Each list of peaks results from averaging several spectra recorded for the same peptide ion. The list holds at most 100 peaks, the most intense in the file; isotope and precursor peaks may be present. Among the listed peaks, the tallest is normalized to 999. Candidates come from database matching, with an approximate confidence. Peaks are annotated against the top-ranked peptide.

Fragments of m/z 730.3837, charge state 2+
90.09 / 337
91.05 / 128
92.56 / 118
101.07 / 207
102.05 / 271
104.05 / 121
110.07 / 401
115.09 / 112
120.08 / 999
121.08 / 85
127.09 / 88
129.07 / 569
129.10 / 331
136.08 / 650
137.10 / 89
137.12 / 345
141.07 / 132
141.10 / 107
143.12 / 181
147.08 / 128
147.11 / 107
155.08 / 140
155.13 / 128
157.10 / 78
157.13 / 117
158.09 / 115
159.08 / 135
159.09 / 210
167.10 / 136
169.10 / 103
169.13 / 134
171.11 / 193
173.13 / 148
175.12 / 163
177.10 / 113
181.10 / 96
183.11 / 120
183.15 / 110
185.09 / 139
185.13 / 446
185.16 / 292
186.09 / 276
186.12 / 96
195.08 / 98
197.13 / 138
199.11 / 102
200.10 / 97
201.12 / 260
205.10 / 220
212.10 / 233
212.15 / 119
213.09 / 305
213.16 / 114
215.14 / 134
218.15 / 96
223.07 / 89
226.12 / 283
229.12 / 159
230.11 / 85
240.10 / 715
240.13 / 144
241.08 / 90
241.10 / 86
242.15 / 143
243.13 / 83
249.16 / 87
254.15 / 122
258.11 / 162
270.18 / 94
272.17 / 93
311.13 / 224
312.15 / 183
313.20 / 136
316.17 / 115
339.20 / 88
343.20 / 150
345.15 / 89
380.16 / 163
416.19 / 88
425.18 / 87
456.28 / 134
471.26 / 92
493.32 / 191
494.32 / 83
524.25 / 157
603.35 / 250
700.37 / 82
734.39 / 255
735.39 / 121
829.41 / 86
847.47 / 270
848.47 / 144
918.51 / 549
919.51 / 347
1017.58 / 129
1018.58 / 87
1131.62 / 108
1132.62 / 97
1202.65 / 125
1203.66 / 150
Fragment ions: 101.07 is Q immonium, 102.05 is a1+, 104.05 is M immonium, 120.08 is F immonium, 121.08 is F immonium isotope, 185.13 is y1+, 230.11 is a2+, 240.10 is b2-H2O+, 241.08 is b2-NH3+, 241.10 is b2-H2O+ isotope, 242.15 is y2+, 258.11 is b2+, 311.13 is b3-H2O+, 316.17 is ALM internal, 343.20 is y3+, 425.18 is b4-H2O+, 456.28 is y4+, 524.25 is b5-H2O+, 603.35 is y5+, 734.39 is y6+, 735.39 is y6+ isotope, 847.47 is y7+, 848.47 is y7+ isotope, 918.51 is y8+, 919.51 is y8+ isotope, 1017.58 is y9+, 1018.58 is y9+ isotope, 1131.62 is y10+, 1132.62 is y10+ isotope, 1202.65 is y11+, 1203.66 is y11+ isotope
First choice: EQANVALMFLTGR[+10.0083]
Probability correct: 99%
Other contenders: n/a
PTMs: a heavy SILAC label on R13
Intensity explained: 38%
Stretches of unproven order: E1-Q2

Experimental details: Sample from Escherichia coli. Fragmented by HCD.